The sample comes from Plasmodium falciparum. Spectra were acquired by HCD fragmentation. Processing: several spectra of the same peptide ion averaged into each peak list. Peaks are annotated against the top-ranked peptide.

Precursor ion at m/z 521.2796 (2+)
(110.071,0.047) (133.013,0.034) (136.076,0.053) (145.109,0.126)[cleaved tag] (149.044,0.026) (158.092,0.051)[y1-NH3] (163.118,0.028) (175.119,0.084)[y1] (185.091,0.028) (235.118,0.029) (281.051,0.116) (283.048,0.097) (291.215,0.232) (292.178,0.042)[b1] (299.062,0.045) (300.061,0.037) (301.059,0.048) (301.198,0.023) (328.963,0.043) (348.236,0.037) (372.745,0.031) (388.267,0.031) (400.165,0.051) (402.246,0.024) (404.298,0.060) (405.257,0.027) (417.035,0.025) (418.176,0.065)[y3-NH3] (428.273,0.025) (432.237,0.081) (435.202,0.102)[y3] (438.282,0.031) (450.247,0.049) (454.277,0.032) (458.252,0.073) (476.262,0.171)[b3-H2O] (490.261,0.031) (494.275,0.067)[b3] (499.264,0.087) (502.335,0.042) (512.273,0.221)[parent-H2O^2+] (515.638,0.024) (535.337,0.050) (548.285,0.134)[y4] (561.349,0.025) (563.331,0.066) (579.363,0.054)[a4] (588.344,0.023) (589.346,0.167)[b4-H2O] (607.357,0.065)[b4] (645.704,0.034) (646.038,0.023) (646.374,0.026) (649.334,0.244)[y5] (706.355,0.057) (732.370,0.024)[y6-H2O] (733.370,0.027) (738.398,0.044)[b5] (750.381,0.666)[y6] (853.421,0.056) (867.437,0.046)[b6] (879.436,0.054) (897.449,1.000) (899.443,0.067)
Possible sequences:
#1 (+144.10)-FTTIMER 0.99
Chemical formula: C43[13C]3H76N11[15N]O13S; Monoisotopic mass: 1040.5447 Da; Matched intensity: 43%; Backbone bonds with an ion: 6 of 6; Protein's organism: Plasmodium falciparum; Residues the ladder does not order: none